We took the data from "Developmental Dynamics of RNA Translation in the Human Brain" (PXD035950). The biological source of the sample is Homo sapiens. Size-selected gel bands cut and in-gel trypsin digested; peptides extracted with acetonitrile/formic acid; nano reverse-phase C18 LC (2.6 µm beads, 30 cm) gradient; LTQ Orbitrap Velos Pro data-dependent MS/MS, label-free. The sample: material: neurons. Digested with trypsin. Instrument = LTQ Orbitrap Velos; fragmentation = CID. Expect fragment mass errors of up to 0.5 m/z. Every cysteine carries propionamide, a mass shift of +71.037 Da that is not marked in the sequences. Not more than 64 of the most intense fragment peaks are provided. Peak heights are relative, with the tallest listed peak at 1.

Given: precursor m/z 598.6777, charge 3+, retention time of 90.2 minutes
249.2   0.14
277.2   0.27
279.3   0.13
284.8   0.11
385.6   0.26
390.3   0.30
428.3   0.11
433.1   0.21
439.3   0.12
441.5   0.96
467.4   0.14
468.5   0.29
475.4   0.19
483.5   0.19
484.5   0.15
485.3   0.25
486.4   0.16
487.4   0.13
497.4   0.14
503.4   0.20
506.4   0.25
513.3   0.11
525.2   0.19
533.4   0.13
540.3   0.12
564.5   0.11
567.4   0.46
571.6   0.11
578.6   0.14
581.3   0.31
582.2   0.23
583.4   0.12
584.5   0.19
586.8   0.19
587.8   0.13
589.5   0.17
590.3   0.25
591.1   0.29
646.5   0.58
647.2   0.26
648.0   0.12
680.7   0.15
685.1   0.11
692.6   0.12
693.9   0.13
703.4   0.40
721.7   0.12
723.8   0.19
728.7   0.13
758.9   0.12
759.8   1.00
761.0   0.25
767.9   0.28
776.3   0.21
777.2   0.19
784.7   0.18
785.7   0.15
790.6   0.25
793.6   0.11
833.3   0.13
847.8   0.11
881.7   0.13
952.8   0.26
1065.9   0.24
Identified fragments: -
Match: unknown
Precursor neutral mass: 1793.011 Da